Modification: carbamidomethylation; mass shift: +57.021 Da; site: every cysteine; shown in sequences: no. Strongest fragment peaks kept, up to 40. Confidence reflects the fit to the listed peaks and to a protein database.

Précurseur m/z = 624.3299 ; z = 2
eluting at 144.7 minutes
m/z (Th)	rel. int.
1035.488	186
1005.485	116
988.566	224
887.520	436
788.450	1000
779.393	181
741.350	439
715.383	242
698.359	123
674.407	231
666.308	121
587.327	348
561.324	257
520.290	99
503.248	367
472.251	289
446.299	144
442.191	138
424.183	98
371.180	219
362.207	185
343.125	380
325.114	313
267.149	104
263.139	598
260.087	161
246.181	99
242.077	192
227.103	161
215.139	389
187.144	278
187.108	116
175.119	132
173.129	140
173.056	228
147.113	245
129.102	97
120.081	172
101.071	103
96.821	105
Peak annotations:
147.11: y1 +K
246.18: y2 +V
446.30: y4 +SL
561.32: y5 +D
674.41: y6 +L
788.45: y7 +N
887.52: y8 +V
988.57: y9 +T
173.06: b2 +DG
260.09: b3 +S
129.10: y1-H2O
242.08: b3-H2O
343.13: b4-H2O
442.19: b5-H2O
Likeliest peptide: DGSTVNLDSLVK (secure)
Modified residues: none
Formula: C52H90N14O21
Calculated mass: 1246.6405 Da
Precursor mass error: +3.8 ppm
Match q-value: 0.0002
Observed mass: 1246.645 Da
Probable co-eluting peptide: TIFFPGDPAER, 2+, precursor 625.31. Ions: y1 175.12, b2 215.14, b3 362.21, y4 472.25, y7 741.35, y9 1035.49

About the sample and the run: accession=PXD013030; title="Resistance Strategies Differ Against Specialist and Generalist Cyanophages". Proteins were digested with trypsin. Spectra from Q Exactive, fragmentation method HCD.